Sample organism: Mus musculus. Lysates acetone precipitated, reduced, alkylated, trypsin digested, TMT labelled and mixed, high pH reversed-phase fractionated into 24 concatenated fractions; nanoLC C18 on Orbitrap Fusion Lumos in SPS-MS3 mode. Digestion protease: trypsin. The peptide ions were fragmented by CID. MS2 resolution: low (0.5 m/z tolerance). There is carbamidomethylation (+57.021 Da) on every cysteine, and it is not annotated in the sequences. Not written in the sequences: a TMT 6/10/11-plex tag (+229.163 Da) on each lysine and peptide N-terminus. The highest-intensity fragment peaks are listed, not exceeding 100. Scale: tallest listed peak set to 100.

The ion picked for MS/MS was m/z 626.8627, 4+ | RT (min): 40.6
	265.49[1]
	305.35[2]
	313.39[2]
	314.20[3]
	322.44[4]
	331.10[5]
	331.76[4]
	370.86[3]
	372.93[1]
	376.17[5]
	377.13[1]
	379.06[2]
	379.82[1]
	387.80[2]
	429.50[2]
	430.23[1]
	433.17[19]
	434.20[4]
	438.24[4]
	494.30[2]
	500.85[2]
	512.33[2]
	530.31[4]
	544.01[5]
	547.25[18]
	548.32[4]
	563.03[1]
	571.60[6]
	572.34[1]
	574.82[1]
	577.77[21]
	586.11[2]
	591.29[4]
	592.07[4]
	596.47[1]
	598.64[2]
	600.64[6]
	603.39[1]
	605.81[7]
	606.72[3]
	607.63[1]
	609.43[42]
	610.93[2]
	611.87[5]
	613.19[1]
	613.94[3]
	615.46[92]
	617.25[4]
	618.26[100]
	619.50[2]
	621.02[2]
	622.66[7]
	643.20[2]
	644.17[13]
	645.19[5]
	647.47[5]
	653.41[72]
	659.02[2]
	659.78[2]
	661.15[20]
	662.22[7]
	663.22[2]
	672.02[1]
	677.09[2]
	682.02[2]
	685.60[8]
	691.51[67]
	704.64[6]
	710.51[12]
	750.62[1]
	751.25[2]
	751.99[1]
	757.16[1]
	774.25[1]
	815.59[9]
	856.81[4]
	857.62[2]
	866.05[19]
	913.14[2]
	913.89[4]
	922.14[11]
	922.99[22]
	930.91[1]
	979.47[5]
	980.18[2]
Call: ERKDEIATVETINNGK
Conf.: near certain
Calculated mass: 2503.4215 Da
Matched intensity: 55%
Bond coverage: 6 of 15
Neutral mass: 2503.422 Da
Order not shown by the fragments: E1-E10
Ions assigned: 615.46 b6 2+ or b12 3+ | 653.41 b13 3+ | 691.51 b14 3+ | 922.99 b12 2+ | 577.77 b11 3+ | 661.15 y4 | 433.17 y2 | 866.05 b11 2+ | 547.25 y3 | 644.17 y4-NH3 | 815.59 b10 2+ | 662.22 y4 isotope | 376.17 y1 | 645.19 y4-NH3 isotope | 979.47 b13 2+ | 434.20 y2 isotope | 548.32 y3 isotope | 377.13 y1 isotope